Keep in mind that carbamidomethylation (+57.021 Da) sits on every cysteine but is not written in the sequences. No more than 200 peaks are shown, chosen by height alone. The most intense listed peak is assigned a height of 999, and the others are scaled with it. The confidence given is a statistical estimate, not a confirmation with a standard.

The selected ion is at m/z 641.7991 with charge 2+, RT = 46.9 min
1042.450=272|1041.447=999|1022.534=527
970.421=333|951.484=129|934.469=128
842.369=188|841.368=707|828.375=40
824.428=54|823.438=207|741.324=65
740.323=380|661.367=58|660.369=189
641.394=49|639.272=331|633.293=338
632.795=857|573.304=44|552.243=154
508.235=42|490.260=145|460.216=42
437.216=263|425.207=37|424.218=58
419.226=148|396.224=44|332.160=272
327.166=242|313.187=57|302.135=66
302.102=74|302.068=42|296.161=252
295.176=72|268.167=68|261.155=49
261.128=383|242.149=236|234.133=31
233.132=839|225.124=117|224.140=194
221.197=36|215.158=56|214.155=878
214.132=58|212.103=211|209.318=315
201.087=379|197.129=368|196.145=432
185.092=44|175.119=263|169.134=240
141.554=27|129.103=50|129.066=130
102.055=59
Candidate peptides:
1. QIAETTSDFDR (0.99)
Molecular formula: C53H83N15O22
Calculated monoisotopic mass: 1281.5837 Da
Intensity explained: 57%
Measured neutral mass: 1281.584 Da
Peak annotations: [(102.055, "imm E"), (175.119, "y1"), (201.087, "internal AE"), (214.155, "a2"), (215.158, "a2 M+1"), (224.140, "b2-H2O"), (225.124, "b2-NH3"), (242.149, "b2"), (295.176, "b3-H2O"), (296.161, "b3-NH3"), (302.135, "internal AET"), (313.187, "b3"), (424.218, "b4-H2O"), (425.207, "b4-NH3"), (437.216, "y3"), (552.243, "y4"), (632.795, "p-H2O++"), (633.293, "p-H2O++ M+1"), (639.272, "y5"), (740.323, "y6"), (741.324, "y6 M+1"), (828.375, "b8-H2O"), (841.368, "y7"), (842.369, "y7 M+1"), (970.421, "y8"), (1041.447, "y9"), (1042.450, "y9 M+1")]
Probable co-eluting peptide: M(ox)IAQYGIASANK [z=2] - b2 261.128, y2 261.155, y4 419.226, y5 490.260, y7 660.369, y9 951.484

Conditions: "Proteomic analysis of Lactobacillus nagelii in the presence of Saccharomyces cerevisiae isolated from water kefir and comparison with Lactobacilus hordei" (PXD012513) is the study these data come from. Recorded for this sample: organism: Liquorilactobacillus hordei; strain: TMW 1.1822; material: whole culture cells; treatment: none (single culture); time: 10 hour; medium: water kefir medium. Proteolysis was carried out with trypsin. Fragmentation was carried out by HCD, with Q Exactive HF as the instrument.